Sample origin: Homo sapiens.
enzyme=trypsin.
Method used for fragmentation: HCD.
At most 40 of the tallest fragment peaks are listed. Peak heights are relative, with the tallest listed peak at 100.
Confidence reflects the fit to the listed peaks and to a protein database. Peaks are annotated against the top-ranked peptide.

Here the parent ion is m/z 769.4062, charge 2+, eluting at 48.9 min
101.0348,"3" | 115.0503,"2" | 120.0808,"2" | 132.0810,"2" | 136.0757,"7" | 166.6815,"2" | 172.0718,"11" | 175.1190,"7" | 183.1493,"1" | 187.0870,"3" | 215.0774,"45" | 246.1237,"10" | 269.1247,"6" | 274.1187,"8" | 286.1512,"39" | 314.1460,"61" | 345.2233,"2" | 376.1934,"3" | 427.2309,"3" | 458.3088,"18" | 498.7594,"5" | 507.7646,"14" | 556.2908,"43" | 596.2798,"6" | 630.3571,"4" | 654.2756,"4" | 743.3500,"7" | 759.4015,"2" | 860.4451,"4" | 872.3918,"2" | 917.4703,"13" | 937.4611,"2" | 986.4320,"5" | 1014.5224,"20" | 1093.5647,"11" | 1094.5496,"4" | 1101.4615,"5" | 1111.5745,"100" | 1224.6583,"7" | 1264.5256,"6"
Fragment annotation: 175.1190 [y1+], 345.2233 [y3+], 458.3088 [y4+], 630.3571 [y6+], 759.4015 [y7+], 860.4451 [y8+], 917.4703 [y9+], 1014.5224 [y10+], 507.7646 [y10++], 1111.5745 [y11+], 556.2908 [y11++], 1224.6583 [y12+], 101.0348 [b1+], 215.0774 [b2+], 314.1460 [b3+], 427.2309 [b4+], 498.7594 [y10-H2O++], 1093.5647 [y11-H2O+], 1094.5496 [y11-NH3+], 286.1512 [a3+]
Best candidate: (+43.01)-GNVLPPGTEGDIGIR
Conf.: very high, 99%
Modified residues: carbamylation on the N-terminus; Monoisotopic mass: 1536.7896 Da; Intensity explained: 82%; Bonds covered: 12 of 14; Neutral mass: 1536.798 Da